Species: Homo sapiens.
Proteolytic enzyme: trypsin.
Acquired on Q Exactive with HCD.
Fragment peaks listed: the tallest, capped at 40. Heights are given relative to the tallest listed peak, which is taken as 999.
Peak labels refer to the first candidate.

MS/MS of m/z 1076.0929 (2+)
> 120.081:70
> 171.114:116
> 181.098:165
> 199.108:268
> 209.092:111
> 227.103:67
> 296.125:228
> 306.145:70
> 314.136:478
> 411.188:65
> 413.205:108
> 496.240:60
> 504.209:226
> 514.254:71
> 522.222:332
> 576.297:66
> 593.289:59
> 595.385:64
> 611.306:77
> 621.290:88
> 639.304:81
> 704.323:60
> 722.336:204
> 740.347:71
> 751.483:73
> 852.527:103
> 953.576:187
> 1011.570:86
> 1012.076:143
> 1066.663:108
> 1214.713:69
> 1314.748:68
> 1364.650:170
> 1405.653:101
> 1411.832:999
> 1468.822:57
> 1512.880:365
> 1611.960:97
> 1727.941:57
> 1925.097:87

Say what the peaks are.
m/z 120.081: imm(F)
m/z 199.108: a2
m/z 209.092: b2-18
m/z 227.103: b2
m/z 296.125: int. PTD-18
m/z 306.145: b3-18
m/z 314.136: int. PTD
m/z 411.188: int. PPTD
m/z 413.205: int. PTDV
m/z 514.254: int. PTDVT
m/z 522.222: b5-18
m/z 595.385: y5
m/z 611.306: a6
m/z 621.290: b6-18
m/z 639.304: b6
m/z 722.336: b7-18
m/z 740.347: b7
m/z 751.483: y7
m/z 852.527: y8
m/z 953.576: y9
m/z 1011.570: y19^2+
m/z 1012.076: y19^2+ isotope
m/z 1066.663: y10
m/z 1411.832: y13
m/z 1512.880: y14
m/z 1611.960: y15
m/z 1925.097: y18

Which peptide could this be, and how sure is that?
EPPTDVTPTFLTTGVLSTLR[Label:13C(6)] 99%

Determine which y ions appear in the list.
y5, y7, y8, y9, y10, y13, y14, y15, y18 and y19.

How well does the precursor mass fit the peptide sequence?
The expected m/z is 1076.0856, making the error +6.8 ppm.